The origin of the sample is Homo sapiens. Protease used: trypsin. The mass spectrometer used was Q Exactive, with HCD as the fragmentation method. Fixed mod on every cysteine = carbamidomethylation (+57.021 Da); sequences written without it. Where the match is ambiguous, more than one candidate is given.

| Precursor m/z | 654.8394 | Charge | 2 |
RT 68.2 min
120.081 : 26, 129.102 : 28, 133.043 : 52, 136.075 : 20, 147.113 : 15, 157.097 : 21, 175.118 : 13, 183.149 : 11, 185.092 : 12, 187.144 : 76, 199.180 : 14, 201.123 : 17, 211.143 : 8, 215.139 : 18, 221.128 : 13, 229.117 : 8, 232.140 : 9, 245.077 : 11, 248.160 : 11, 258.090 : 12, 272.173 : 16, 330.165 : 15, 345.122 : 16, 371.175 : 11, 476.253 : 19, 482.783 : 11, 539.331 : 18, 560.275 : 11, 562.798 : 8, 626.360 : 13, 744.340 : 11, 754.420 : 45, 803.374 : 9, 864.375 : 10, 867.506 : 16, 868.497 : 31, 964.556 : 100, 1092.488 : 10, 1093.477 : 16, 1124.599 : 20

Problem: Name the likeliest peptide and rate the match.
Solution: SPCPLGASPGLPR - secure, 99%

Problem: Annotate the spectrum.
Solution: 964.556 y10; 133.043 C(cam) immonium; 754.420 y8; 157.097 a2; 1124.599 y11; 539.331 y5; 867.506 y9; 345.122 b3; 272.173 y2; 626.360 y6; 175.118 y1; 185.092 b2; 482.783 y10 2+; 371.175 int(CPL); 562.798 y11 2+

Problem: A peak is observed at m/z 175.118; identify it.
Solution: Ion y1 is the peak at m/z 175.118: the last residue (R), charge 1+.

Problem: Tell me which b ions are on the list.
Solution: b2 and b3.

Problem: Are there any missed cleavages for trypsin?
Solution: Zero missed sites.

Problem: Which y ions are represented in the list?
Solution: y1, y2, y5, y6, y8, y9, y10 and y11.